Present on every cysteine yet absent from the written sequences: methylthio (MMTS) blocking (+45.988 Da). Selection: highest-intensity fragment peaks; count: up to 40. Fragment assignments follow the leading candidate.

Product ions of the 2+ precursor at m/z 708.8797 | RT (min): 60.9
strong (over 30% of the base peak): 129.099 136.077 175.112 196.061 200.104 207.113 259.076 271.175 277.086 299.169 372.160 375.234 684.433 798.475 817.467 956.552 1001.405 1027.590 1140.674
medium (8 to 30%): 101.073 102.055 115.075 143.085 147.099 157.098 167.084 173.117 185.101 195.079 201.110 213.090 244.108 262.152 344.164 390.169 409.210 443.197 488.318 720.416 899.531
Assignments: 102.06 (a1), 259.08 (b2-H2O), 262.15 (y2), 277.09 (b2), 372.16 (b3-H2O), 375.23 (y3), 390.17 (b3), 443.20 (b4-H2O), 488.32 (y4), 684.43 (y6), 798.48 (y7), 899.53 (y8), 956.55 (y9), 1027.59 (y10), 1140.67 (y11)
ID: EM[Oxidation]LAGTNPVIISR
Estimated probability: 99%
Not ruled out: none close
Modified residues: oxidation on M2
Formula: C60H105N17O20S
Calculated monoisotopic mass: 1415.7443 Da
Mass error: +0.4 ppm
Explained intensity: 49%
Residues the ladder does not order: E1-M2, P8-V9, S12-R13

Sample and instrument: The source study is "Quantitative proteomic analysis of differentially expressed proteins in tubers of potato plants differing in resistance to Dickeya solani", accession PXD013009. The biological source of the sample is Solanum tuberosum. The sample: material: tuber tissue. For digestion, trypsin was used. Instrument of acquisition: Q Exactive.